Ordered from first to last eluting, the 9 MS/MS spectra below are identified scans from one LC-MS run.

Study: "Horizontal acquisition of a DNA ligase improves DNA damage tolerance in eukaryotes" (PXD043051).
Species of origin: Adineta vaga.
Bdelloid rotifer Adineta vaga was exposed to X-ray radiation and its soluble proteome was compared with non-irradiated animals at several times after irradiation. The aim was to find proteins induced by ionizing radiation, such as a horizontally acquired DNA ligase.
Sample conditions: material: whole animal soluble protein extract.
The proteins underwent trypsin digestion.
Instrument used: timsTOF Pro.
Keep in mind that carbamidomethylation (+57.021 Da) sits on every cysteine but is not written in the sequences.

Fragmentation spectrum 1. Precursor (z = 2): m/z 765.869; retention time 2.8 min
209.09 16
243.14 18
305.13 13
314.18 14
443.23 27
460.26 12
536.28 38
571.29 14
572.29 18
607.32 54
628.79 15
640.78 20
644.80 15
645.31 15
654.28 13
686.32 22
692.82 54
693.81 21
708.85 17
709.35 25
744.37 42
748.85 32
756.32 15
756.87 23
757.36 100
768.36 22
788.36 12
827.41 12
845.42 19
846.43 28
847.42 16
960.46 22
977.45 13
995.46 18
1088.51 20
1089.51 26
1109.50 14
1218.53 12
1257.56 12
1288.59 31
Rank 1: NKAEQDTHANFQK
How sure: near certain, 99%
Lower-ranked matches: none in contention
Assignments: 243.14 b2, 314.18 b3, 443.23 b4, 536.28 y4, 571.29 b5, 607.32 y5, 628.79 b11 2+, 644.80 y11 2+, 686.32 b6, 692.82 b12 2+, 708.85 y12 2+, 709.35 y12 2+ iso1, 744.37 y6, 756.87 p-H2O 2+, 757.36 p-NH3 2+, 827.41 y7-H2O, 845.42 y7, 960.46 y8, 977.45 b9-H2O, 995.46 b9, 1088.51 y9, 1089.51 y9 iso1, 1109.50 b10, 1288.59 y11

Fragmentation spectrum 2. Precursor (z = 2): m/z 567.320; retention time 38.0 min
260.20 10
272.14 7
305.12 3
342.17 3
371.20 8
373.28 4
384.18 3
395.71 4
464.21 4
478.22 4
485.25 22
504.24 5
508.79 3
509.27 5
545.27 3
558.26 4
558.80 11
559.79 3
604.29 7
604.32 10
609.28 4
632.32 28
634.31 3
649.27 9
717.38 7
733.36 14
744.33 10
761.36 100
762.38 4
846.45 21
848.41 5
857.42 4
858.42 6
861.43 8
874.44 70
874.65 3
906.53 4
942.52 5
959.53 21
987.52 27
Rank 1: RDVNFELIK
How sure: near certain, 99%
Lower-ranked matches: none in contention
Assignments: 260.20 y2, 272.14 b2, 371.20 b3, 373.28 y3, 485.25 b4, 558.80 p-NH3 2+, 604.32 a5, 632.32 b5, 733.36 a6, 744.33 b6-NH3, 761.36 b6, 846.45 a7, 857.42 b7-NH3, 874.44 b7, 959.53 a8, 987.52 b8

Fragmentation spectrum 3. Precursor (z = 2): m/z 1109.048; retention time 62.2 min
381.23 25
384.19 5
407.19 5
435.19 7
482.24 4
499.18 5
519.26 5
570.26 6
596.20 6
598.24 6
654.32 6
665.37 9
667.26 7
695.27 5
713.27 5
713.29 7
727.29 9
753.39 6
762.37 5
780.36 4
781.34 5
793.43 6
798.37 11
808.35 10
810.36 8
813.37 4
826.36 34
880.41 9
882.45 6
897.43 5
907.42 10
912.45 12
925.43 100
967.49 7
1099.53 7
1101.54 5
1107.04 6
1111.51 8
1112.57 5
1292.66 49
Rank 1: VGDYYDLVPLDSSQANVPHK
How sure: very likely, 90%
Lower-ranked matches: none in contention
Assignments: 381.23 y3, 407.19 a4, 435.19 b4, 499.18 internal GDYY, 665.37 y6, 695.27 b6-H2O, 713.27 b6, 793.43 y7, 798.37 a7, 808.35 b7-H2O, 826.36 b7, 907.42 b8-H2O, 925.43 b8, 967.49 y9, 1292.66 y12

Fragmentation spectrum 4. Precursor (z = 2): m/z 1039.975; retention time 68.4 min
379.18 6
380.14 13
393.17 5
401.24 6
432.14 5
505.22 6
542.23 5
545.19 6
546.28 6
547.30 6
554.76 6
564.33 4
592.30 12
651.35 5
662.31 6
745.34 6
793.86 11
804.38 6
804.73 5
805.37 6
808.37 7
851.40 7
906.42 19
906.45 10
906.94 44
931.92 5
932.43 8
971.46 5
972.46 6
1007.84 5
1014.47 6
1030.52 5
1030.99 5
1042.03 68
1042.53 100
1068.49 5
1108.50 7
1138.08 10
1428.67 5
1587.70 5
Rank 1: SEYIVSEYHDYFEEIR
How sure: very likely, 90%
Lower-ranked matches: none in contention
Assignments: 380.14 b3, 546.28 y4, 554.76 b9 2+, 592.30 b5, 793.86 y12 2+, 808.37 b7, 931.92 y14 2+, 971.46 y7, 1108.50 b9

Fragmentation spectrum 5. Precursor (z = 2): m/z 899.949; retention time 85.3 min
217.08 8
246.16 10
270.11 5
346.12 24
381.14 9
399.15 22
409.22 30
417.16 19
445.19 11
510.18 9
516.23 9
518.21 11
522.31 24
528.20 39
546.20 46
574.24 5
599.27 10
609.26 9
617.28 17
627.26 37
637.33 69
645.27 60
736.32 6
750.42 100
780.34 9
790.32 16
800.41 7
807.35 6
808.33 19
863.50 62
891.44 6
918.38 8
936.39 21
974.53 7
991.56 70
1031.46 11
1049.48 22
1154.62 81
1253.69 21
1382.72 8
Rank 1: EASEEVYQILDLYAR
How sure: near certain, 99%
Lower-ranked matches: none in contention
Assignments: 217.08 internal SE, 246.16 y2, 270.11 b3-H2O, 346.12 internal SEE, 399.15 b4-H2O, 409.22 y3, 417.16 b4, 445.19 internal SEEV, 518.21 a5, 522.31 y4, 528.20 b5-H2O, 546.20 b5, 617.28 a6, 627.26 b6-H2O, 637.33 y5, 645.27 b6, 750.42 y6, 780.34 a7, 790.32 b7-H2O, 808.33 b7, 863.50 y7, 891.44 p-NH3 2+, 918.38 b8-H2O, 936.39 b8, 974.53 y8-NH3, 991.56 y8, 1031.46 b9-H2O, 1049.48 b9, 1154.62 y9, 1253.69 y10, 1382.72 y11

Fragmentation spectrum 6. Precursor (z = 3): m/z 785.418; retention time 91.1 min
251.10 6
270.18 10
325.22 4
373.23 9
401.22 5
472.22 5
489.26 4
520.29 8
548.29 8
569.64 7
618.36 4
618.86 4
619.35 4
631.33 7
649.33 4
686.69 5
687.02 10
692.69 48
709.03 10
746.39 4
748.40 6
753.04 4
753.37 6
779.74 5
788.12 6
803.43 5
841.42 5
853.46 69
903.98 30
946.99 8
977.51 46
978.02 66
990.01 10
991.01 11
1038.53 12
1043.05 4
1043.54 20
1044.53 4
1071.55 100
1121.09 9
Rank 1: LVSMFAPMLERPIIFEAFSR
How sure: very likely, 90%
Lower-ranked matches: none in contention
Assignments: 618.36 y10 2+, 618.86 y10 2+ iso1, 631.33 b6-H2O, 649.33 b6, 746.39 b7, 779.74 p-NH3 3+, 853.46 y14 2+, 1038.53 b18-NH3 2+, 1071.55 y18 2+, 1121.09 y19 2+

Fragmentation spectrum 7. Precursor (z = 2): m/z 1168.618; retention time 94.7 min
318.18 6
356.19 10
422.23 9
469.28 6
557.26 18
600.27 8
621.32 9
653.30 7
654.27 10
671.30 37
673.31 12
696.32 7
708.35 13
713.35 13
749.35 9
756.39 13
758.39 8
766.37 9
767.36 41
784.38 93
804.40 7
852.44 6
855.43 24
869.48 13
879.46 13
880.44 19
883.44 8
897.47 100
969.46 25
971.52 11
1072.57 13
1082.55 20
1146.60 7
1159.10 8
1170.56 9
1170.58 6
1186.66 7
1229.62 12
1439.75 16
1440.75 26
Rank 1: LADEQNILPLFLNFSAQTSSK
How sure: near certain, 99%
Lower-ranked matches: none in contention
Assignments: 356.19 internal QNI, 422.23 y4, 469.28 internal QNIL, 557.26 b5, 621.32 y6, 653.30 b6-H2O, 654.27 b6-NH3, 671.30 b6, 708.35 y7, 756.39 a7, 766.37 b7-H2O, 767.36 b7-NH3, 784.38 b7, 855.43 y8, 869.48 a8, 879.46 b8-H2O, 880.44 b8-NH3, 897.47 b8, 969.46 y9, 1082.55 y10, 1229.62 y11, 1439.75 y13, 1440.75 y13 iso1

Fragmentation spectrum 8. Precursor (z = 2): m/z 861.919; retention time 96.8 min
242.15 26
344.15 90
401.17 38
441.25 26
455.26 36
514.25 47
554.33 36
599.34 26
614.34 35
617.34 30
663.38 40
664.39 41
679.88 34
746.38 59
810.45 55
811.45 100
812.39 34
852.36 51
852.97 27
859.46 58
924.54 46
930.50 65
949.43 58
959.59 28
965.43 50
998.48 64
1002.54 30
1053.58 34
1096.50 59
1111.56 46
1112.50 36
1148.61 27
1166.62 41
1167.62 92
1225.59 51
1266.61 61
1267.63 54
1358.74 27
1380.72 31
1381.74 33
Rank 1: IDDLGLFSYEEFFK
How sure: very likely, 90%
Lower-ranked matches: none in contention
Assignments: 344.15 b3, 441.25 y3, 514.25 b5, 949.43 y7, 1096.50 y8, 1266.61 y10
Probably co-isolated: LQVNVNEIFFDLIR, 2+, precursor 860.48. Ions: 242.15 b2, 455.26 b4, 663.38 y5, 810.45 y6, 1166.62 y9

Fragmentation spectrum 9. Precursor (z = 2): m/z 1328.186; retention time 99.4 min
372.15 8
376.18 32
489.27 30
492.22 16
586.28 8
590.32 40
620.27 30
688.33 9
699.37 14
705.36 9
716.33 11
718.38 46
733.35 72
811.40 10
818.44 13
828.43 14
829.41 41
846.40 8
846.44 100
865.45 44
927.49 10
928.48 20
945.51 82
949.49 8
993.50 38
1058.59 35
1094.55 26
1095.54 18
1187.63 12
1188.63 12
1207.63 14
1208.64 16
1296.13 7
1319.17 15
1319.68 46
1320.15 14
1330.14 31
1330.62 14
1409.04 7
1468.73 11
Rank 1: FTNEQLIVLENFVDQLYALDDR
How sure: very likely, 85%
Lower-ranked matches: none in contention
Assignments: 372.15 internal NEQ, 492.22 b4, 620.27 b5, 705.36 a6, 716.33 b6-NH3, 733.35 b6, 818.44 a7, 828.43 b7-H2O, 829.41 b7-NH3, 846.44 b7, 865.45 y7, 927.49 b8-H2O, 928.48 b8-NH3, 945.51 b8, 993.50 y8, 1058.59 b9, 1187.63 b10, 1188.63 b10 iso1, 1319.17 p-H2O 2+